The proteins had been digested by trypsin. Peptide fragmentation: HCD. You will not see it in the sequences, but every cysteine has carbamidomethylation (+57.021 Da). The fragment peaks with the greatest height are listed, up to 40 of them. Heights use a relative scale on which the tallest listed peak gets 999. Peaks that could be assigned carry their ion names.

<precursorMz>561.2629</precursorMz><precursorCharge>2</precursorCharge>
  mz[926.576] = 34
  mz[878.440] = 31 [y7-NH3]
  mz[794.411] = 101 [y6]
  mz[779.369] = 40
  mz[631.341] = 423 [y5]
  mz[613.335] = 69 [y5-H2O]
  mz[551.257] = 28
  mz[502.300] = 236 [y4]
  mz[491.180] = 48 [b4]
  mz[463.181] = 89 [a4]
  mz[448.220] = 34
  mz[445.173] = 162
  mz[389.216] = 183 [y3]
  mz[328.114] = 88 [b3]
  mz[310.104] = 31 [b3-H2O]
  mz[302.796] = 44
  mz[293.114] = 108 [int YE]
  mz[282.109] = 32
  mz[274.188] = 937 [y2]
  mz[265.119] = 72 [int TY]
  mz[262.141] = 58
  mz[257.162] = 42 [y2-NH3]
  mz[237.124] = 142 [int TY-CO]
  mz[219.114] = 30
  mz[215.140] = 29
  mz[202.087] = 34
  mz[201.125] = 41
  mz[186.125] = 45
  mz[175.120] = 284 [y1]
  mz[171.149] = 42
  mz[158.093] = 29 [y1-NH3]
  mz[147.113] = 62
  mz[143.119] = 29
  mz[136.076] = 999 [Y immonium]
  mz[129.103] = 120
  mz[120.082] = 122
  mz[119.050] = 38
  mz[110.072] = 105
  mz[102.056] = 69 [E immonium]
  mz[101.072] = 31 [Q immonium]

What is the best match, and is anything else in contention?
[-17.0265]-QDTYELDVR
Estimated probability: 0.99